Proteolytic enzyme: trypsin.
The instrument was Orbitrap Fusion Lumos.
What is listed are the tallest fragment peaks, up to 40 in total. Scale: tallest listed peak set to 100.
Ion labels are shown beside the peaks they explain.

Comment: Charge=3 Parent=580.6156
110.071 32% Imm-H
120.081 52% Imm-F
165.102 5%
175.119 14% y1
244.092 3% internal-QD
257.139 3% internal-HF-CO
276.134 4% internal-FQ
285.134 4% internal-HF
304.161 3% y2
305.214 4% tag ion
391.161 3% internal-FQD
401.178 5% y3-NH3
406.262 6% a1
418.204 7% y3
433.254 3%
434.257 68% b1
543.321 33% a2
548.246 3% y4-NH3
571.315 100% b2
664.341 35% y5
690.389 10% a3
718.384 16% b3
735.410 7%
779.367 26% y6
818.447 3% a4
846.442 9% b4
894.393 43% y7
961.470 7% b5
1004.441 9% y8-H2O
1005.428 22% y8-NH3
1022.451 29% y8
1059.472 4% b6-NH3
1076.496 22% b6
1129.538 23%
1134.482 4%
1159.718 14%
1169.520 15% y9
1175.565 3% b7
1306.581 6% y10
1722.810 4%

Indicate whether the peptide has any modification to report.
Yes, a TMTpro tag on the N-terminus.

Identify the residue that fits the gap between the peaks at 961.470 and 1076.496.
A residue mass of 115.027, that of aspartate (D), matches the observed gap of 115.026.

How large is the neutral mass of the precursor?
(m/z − 1.00728) × 3 = 1738.825 Da.

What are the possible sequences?
[TMTpro]-EHFQDDVFNER [99%]

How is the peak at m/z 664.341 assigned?
m/z 664.341 is assigned as y5, that is, the last 5 residues (VFNER), charge 1+.